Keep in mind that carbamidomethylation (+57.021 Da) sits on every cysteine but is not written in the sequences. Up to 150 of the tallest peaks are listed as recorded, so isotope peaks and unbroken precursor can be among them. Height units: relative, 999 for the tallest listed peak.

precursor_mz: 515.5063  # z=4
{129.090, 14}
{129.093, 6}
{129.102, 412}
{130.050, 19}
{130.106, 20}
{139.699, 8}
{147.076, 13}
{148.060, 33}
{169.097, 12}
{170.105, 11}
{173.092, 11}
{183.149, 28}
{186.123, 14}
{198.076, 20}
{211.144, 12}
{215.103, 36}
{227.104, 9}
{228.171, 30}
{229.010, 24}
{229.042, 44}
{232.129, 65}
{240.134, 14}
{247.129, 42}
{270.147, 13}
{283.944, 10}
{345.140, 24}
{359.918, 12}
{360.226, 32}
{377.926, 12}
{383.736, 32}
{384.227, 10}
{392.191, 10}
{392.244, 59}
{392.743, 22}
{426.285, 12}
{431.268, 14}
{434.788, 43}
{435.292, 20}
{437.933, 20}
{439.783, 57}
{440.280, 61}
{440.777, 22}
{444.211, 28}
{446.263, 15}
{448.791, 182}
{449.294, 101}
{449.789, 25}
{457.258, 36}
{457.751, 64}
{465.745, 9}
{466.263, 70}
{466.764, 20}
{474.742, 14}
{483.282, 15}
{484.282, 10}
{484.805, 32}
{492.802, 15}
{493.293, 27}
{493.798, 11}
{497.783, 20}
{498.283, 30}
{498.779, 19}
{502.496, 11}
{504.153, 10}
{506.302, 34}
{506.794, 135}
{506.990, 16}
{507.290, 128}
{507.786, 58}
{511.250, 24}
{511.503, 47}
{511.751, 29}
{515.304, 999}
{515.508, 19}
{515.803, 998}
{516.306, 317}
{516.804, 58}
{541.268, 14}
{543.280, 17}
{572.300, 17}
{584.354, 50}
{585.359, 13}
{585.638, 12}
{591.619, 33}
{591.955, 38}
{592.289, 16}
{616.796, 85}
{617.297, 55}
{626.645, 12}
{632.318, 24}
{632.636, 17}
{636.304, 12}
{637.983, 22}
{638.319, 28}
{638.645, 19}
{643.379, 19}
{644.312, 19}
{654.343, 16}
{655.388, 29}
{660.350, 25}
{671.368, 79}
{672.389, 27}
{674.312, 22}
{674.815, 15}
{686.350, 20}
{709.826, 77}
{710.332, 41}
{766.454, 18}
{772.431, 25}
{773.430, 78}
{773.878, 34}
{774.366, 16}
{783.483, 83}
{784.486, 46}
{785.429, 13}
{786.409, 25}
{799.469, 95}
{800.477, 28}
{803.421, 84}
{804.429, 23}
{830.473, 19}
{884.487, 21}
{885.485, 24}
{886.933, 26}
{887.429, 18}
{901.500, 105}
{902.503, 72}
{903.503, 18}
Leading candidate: KGTPEKAN(deam)ERAGLREGSEE [90%]
PTMs: deamidation on N8; Bond coverage: 9 of 18; Source protein: Band 4.1-like protein 1 (EPB41L1, Q9H4G0); Location: 548-566; Precursor neutral mass: 2057.996 Da
Matched peaks:
ion	m/z
y1-H2O+	130.050
y1+	148.060
b2-NH3+	169.097
b2+	186.123
b3-NH3+	270.147
y6-NH3++	345.140
b4+	384.227
precursor-NH3++++	511.250
precursor-NH3++++ M+1	511.503
precursor-NH3++++ M+2	511.751
precursor++++	515.508
y10-H2O++	543.280
y16+++	591.619
y16+++ M+1	591.955
y16+++ M+2	592.289
y11++	616.796
y11++ M+1	617.297
b18+++	637.983
b18+++ M+1	638.319
y18+++	644.312
y12++	674.312
y12++ M+1	674.815
y13++	709.826
y13++ M+1	710.332
y14++	773.878
y16++	886.933
y16++ M+1	887.429

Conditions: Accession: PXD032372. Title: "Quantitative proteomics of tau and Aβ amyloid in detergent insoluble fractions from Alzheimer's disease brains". This one is from Homo sapiens. The sample: material: frontal cortex; clinical group: Alzheimer's disease. Proteins were proteolysed with Lys-N. Run on Orbitrap Eclipse, fragmented with HCD.